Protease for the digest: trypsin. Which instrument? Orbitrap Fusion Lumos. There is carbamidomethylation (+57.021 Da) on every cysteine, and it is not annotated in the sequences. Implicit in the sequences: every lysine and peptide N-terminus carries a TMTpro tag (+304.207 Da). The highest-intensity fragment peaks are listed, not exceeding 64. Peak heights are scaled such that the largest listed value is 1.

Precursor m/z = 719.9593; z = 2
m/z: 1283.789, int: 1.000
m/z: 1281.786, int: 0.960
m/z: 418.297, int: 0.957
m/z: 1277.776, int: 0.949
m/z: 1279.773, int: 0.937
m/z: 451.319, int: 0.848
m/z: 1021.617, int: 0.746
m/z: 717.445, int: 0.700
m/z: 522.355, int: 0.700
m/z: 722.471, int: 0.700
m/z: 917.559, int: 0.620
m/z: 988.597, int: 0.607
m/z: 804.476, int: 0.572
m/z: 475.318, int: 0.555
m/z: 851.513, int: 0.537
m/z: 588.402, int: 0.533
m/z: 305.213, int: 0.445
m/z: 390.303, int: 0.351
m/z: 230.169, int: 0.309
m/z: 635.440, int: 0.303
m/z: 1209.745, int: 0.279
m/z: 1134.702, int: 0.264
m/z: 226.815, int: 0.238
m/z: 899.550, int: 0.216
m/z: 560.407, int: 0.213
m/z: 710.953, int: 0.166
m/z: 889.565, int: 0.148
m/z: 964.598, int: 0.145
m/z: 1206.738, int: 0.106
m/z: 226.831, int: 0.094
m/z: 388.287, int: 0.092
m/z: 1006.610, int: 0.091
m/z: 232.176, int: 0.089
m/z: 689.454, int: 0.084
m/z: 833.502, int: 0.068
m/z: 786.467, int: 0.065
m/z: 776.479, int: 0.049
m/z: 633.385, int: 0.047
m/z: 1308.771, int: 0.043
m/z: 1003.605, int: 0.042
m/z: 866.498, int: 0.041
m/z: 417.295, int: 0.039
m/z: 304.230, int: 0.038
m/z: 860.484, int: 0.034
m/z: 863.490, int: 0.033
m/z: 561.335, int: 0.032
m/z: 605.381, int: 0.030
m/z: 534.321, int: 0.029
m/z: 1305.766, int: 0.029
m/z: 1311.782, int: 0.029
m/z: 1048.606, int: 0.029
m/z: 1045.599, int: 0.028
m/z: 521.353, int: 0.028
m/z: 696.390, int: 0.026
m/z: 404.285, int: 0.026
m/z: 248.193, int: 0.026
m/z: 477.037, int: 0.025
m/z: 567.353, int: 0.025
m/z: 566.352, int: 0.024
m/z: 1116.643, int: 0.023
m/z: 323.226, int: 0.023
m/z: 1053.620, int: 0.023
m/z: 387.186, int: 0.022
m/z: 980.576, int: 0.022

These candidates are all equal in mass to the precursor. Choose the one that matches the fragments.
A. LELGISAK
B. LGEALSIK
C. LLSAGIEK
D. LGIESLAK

Choice D, LGIESLAK.

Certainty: very strong, 99%
Peak assignments: b1 418.297, y1 451.319, y7 1021.617, b4 717.445, y2 522.355, y4 722.471, b6 917.559, b7 988.597, b5 804.476, b2 475.318, y5 851.513, b3 588.402, tag ion 305.213, a1 390.303, y3 635.440, b6-H2O 899.550, a3 560.407, precursor-H2O++ 710.953, a6 889.565, y6 964.598, a4 689.454, y5-H2O 833.502, b5-H2O 786.467, a5 776.479, y7-H2O 1003.605, int(GIES) 387.186